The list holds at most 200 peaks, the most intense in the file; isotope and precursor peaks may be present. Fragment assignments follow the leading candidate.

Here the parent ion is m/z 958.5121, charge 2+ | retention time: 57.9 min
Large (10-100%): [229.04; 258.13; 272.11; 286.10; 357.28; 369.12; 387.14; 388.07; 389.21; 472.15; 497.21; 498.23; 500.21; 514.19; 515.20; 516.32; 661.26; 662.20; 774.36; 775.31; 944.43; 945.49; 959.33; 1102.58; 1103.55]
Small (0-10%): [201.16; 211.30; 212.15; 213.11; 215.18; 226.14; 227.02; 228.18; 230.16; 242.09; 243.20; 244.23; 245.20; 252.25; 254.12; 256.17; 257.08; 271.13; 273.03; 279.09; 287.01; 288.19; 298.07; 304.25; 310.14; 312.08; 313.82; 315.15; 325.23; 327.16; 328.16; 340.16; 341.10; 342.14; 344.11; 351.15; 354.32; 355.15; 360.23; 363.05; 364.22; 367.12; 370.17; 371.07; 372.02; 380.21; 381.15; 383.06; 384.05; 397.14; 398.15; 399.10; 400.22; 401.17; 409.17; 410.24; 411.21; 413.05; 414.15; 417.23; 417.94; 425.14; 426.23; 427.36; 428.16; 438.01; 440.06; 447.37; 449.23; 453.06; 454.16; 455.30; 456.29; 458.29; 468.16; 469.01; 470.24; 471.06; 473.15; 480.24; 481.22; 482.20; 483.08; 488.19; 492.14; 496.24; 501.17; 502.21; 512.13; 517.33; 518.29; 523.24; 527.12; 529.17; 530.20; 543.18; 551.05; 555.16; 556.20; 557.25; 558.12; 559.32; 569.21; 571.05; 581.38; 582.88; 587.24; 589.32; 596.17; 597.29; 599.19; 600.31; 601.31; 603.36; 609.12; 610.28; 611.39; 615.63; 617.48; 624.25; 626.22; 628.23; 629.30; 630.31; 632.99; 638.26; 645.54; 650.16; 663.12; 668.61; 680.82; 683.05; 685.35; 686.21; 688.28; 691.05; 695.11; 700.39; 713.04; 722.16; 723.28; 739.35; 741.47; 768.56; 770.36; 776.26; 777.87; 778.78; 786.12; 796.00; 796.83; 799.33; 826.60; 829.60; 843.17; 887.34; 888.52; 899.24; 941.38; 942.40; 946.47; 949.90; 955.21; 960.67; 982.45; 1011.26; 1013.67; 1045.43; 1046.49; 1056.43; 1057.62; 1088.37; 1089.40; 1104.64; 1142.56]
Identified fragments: 417.23 = y3 | 514.19 = y4 | 661.26 = y5 | 774.36 = y6 | 887.34 = y7 | 944.43 = y8 | 1045.43 = y9 | 1102.58 = y10 | 272.11 = b3 | 387.14 = b4 | 500.21 = b5 | 628.23 = b6 | 685.35 = b7 | 1142.56 = b12 | 286.10 = y2-H2O | 497.21 = y4-NH3 | 254.12 = b3-H2O | 369.12 = b4-H2O | 482.20 = b5-H2O | 610.28 = b6-H2O | 244.23 = a3 | 472.15 = a5 | 600.31 = a6 | 370.17 = b4-H2O 13C | 388.07 = b4 13C | 515.20 = y4 13C | 662.20 = y5 13C
Proposed peptides:
- TGIDLQGEGTGILFPLER: 99%
Mods: none
Bond coverage: 13 of 17
Protein match: Stage V sporulation protein D (spoVD, Q03524)
Stretches of unproven order: T1-I3, L16-R18

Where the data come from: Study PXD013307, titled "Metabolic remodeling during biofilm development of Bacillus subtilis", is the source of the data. Derived from Bacillus subtilis subsp. subtilis NCIB 3610 = ATCC 6051 = DSM 10. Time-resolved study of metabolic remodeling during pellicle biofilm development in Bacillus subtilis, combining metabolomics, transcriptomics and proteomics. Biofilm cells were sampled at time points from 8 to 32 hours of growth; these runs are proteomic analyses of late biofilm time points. Sample conditions: strain: NCIB 3610; material: pellicle biofilm cells; time: 32 h. Digestion of the proteins employed trypsin. Fragmented using HCD. Fragment tolerance: 0.5 m/z.